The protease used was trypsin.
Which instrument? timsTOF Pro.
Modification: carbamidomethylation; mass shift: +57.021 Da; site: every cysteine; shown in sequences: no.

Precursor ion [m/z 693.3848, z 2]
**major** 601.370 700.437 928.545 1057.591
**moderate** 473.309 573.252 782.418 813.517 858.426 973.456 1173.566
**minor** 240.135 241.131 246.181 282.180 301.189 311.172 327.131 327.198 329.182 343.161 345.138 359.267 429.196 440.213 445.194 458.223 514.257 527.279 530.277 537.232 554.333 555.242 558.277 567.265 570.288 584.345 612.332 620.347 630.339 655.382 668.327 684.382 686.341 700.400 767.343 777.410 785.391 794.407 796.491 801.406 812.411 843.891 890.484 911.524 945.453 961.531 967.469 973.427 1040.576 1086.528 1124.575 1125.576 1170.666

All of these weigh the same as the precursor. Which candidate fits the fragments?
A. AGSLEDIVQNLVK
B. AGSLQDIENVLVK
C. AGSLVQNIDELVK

AGSLEDIVQNLVK, choice A. The matched b and y ions number 13 for A, 5 for B and 5 for C.

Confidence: 0.99
Explained peaks: 246.181: y2; 359.267: y3; 473.309: y4; 601.370: y5; 700.437: y6; 813.517: y7; 928.545: y8; 1057.591: y9; 1170.666: y10; 329.182: b4; 458.223: b5; 573.252: b6; 686.341: b7; 584.345: y5-NH3; 796.491: y7-NH3; 911.524: y8-NH3; 1040.576: y9-NH3; 620.347: y11-H2O++; 311.172: b4-H2O; 440.213: b5-H2O; 555.242: b6-H2O; 668.327: b7-H2O; 301.189: a4; 684.382: prec-H2O++; 445.194: int(SLED)